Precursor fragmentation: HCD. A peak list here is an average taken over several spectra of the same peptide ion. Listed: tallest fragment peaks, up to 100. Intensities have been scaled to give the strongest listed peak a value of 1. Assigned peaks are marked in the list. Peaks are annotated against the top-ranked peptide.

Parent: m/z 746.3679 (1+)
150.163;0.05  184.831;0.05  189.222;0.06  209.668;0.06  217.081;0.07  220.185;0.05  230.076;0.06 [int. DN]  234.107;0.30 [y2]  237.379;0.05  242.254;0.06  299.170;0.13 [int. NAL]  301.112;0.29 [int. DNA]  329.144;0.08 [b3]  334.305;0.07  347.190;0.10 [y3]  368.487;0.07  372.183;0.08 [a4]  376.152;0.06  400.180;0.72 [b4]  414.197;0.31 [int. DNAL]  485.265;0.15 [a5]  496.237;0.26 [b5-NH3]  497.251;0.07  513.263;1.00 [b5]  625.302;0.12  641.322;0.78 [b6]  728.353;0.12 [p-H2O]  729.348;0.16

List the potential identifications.
VDNALQS (prob. 0.98)

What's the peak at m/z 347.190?
The signal at m/z 347.190 is annotated y3: the last 3 residues (LQS), charge 1+.

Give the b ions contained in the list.
b3, b4, b5 and b6.

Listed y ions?
y2 and y3.